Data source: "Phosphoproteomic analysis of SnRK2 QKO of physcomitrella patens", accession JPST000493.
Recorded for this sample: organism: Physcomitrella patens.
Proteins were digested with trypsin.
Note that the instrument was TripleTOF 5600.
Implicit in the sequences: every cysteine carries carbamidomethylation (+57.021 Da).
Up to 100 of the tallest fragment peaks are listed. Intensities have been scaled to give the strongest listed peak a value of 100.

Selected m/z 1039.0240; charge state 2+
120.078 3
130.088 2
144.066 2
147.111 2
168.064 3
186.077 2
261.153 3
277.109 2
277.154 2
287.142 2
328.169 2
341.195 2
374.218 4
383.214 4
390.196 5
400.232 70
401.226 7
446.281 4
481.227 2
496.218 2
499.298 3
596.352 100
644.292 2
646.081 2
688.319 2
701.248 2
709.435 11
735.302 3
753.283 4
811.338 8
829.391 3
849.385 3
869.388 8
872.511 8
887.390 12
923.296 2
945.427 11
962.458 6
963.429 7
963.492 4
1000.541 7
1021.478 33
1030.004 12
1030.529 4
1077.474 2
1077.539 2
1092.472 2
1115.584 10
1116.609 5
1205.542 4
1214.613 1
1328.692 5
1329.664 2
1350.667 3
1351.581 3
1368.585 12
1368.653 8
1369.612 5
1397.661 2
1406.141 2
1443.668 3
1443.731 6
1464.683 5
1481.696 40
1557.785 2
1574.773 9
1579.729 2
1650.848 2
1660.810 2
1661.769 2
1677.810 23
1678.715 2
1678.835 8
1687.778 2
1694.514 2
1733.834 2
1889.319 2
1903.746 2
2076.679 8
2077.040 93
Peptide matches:
1. IFELMDNVDQYIPVPQR [0.99]
Mods: none
Monoisotopic mass: 2076.0350 Da
Precursor mass error: -0.8 ppm
Intensity explained: 67%
Cleavages seen: 11 of 16
Precursor neutral mass: 2076.033 Da
Residues whose order the peaks leave open: I1-E3, N7-V8, P15-R17
Peak annotations: immonium F at 120.08, int YI at 277.15, b3 at 390.20, y3 at 400.23, y4 at 499.30, y5 at 596.35, y6 at 709.44, y7 at 872.51, b8-NH3 at 945.43, b8 at 962.46, y8 at 1000.54, parent-H2O++ at 1030.00, parent-NH3++ at 1030.53, b9 at 1077.47, y9 at 1115.58, b10 at 1205.54, y11 at 1328.69, b11-NH3 at 1351.58, y12 at 1443.73, b12-NH3 at 1464.68, b12 at 1481.70, y13 at 1574.77, b14-NH3 at 1660.81, b14 at 1677.81, parent at 2077.04